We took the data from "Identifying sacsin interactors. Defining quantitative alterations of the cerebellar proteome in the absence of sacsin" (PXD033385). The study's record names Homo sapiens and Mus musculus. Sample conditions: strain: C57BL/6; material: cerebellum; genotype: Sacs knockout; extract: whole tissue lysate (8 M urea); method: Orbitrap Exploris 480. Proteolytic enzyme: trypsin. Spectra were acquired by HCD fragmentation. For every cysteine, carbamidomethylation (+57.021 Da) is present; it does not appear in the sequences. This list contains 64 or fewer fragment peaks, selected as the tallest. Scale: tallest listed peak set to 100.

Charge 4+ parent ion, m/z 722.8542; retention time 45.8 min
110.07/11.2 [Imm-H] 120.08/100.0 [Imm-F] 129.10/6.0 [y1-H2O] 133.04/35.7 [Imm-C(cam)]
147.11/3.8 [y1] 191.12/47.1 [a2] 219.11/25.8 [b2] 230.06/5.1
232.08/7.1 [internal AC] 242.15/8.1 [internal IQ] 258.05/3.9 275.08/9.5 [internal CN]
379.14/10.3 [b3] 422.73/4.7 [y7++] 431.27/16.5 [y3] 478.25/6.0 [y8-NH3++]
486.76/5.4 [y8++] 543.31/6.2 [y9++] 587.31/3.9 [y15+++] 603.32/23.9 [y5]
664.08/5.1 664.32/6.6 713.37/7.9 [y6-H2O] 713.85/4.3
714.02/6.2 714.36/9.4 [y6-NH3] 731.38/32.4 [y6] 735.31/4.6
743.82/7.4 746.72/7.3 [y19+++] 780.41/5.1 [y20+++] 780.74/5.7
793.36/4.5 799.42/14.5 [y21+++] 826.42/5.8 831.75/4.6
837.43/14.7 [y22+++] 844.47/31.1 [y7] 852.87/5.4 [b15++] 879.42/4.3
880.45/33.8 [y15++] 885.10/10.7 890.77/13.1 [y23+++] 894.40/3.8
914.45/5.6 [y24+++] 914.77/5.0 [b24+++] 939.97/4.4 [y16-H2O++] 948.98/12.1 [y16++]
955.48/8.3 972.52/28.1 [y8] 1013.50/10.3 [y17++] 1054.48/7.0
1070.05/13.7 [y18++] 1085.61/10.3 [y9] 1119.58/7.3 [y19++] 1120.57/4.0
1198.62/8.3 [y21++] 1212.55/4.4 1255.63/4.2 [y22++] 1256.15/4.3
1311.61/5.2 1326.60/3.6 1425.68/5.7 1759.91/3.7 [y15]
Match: FACNGTVIEHPEYGEVIQLQGDQRK
Chance of being right: 0.99
Modified residues: only the fixed ones | Chemical formula: C125H194N36O41S | Error: -1.6 ppm | Intensity explained: 83% | Measured neutral mass: 2887.388 Da | Order not fixed by the main ion series: P11-E15, G21-D22, Q23-R24